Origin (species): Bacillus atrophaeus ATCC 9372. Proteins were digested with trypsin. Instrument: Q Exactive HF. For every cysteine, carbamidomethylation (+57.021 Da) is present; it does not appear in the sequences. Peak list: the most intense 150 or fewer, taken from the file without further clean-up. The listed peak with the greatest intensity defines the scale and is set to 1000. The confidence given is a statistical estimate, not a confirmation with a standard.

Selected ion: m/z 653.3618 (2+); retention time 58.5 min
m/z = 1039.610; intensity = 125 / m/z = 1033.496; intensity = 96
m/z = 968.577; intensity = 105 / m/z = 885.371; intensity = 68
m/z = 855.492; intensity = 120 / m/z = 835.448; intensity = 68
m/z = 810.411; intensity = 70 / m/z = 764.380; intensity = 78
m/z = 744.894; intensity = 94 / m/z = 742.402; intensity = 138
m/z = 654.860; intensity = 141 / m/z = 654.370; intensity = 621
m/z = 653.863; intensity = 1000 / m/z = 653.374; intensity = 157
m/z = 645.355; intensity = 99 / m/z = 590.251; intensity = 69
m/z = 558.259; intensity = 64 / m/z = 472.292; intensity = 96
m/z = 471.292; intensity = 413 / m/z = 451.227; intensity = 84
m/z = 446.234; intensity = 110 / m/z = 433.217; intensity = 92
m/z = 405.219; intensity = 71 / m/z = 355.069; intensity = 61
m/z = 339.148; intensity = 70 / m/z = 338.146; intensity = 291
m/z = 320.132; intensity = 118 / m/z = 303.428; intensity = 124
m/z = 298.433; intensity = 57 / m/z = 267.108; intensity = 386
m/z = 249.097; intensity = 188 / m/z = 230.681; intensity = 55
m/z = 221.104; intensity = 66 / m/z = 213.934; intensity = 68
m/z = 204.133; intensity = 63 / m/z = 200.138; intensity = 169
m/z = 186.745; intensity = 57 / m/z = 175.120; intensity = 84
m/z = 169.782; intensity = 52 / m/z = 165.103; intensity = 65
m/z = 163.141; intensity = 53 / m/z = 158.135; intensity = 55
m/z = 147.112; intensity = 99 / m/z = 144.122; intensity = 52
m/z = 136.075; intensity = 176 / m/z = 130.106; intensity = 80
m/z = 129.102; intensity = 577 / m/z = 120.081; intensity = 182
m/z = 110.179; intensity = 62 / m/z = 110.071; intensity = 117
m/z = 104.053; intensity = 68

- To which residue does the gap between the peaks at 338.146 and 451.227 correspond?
  The difference is 113.081, which corresponds to leucine or isoleucine (L/I), residue mass 113.084.

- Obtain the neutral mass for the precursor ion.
  That works out to 1304.709 Da: (m/z − 1.00728) × 2.

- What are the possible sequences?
  EHALIEAAPGIGK [99%]

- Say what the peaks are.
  [(129.102, "y1-H2O"), (471.292, "y5"), (267.108, "b2"), (338.146, "b3"), (249.097, "b2-H2O"), (742.402, "y8"), (1039.610, "y11"), (855.492, "y9"), (320.132, "b3-H2O"), (110.071, "immonium H"), (968.577, "y10"), (147.112, "y1"), (472.292, "y5 M+1"), (433.217, "b4-H2O"), (451.227, "b4"), (130.106, "y1-H2O M+1"), (764.380, "b7"), (339.148, "b3 M+1"), (835.448, "b8"), (204.133, "y2")]

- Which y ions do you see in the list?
  y1, y2, y5, y8, y9, y10 and y11.

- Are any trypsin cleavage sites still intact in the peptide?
  No.